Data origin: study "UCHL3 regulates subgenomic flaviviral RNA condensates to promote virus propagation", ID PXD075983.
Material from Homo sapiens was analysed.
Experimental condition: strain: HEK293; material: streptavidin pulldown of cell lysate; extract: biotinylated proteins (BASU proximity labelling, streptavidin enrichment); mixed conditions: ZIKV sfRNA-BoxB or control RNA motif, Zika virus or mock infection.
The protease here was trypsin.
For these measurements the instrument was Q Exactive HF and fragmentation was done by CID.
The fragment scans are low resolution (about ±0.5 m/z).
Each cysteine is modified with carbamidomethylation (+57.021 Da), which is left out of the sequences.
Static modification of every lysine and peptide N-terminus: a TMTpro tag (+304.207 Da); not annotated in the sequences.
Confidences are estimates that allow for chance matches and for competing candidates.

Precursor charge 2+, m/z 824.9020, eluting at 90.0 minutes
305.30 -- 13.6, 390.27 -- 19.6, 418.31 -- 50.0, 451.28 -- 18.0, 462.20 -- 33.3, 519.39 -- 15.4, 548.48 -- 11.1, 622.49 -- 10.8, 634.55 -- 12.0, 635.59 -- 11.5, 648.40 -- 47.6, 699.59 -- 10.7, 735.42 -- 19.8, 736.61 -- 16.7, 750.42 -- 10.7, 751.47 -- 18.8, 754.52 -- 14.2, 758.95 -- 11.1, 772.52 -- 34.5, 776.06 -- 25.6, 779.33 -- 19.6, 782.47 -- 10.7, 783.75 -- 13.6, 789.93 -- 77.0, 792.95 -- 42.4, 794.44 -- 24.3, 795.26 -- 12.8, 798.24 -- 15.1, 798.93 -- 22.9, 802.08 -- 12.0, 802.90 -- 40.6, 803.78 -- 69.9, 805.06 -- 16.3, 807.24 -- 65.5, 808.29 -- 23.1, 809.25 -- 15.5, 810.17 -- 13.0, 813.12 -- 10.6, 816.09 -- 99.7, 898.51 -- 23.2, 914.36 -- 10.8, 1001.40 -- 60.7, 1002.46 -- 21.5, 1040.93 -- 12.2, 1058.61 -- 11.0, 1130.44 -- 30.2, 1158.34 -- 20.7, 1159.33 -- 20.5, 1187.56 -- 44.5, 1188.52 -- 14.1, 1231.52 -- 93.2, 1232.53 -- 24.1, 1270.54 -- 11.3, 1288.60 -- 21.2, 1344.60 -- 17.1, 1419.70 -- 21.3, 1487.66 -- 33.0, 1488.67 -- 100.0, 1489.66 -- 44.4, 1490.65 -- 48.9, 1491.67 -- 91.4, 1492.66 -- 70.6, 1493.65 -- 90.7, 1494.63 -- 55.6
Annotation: {"a1": 390.27, "b1": 418.31, "y3": 462.20, "b2": 519.39, "b3": 648.40, "b4": 735.42, "parent-H2O 2+": 816.09, "b5": 898.51, "y6": 914.36, "y7": 1001.40, "y7 M+1": 1002.46, "b6": 1058.61, "y8": 1130.44, "b7": 1187.56, "b7 M+1": 1188.52, "y9": 1231.52, "y9 M+1": 1232.53, "b8-H2O": 1270.54, "b8": 1288.60}
Best candidate: LTESYCETWR (99%)
Mods: only the fixed ones
Theoretical neutral mass: 1647.7887 Da
Mass error: +0.4 ppm
Bond coverage: 8 of 9
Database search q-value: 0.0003